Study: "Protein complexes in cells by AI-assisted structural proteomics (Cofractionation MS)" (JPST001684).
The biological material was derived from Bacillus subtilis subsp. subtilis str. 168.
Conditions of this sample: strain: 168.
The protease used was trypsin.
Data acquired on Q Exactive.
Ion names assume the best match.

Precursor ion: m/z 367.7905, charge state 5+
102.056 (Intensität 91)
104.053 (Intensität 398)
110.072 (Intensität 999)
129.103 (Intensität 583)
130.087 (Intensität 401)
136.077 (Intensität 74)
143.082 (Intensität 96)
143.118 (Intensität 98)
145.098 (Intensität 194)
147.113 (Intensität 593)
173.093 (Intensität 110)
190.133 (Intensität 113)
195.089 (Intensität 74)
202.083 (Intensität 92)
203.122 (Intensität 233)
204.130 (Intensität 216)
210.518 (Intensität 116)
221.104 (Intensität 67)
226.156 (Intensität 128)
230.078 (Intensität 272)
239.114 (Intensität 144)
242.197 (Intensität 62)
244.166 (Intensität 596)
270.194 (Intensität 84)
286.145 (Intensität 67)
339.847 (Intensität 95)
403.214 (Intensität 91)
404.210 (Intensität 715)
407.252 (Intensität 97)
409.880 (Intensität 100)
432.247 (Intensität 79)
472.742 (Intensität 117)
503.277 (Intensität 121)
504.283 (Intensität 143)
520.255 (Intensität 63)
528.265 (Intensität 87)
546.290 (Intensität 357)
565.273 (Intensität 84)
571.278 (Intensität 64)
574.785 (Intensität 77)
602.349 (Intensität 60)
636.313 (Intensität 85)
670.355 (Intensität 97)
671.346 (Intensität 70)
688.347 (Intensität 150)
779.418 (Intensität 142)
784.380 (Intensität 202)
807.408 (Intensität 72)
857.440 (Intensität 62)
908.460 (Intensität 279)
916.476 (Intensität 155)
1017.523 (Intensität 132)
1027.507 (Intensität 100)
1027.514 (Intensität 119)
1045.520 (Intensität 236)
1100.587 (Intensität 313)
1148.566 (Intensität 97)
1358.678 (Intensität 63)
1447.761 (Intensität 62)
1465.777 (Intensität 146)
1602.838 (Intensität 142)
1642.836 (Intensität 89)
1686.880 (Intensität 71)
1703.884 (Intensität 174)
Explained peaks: immonium E at 102.056 | immonium M at 104.053 | immonium H at 110.072 | y1-H2O at 129.103 | y1-NH3 at 130.087 | y1 at 147.113 | y2-H2O at 226.156 | y2 at 244.166 | b9++ at 520.255 | y5 at 546.290 | b12-H2O at 1358.678 | y13-H2O at 1447.761 | y13 at 1465.777 | y14 at 1602.838 | y15 at 1703.884
Shortlist: {"MTHVLRGEDHISNTPK": "90%"}
Explained intensity: 42%
Bond coverage: 7 of 15
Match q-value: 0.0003
Protein: Glutamate--tRNA ligase (gltX, P22250)
Protein positions: 209-224
Taxon: Bacillus subtilis
Precursor neutral mass: 1833.916 Da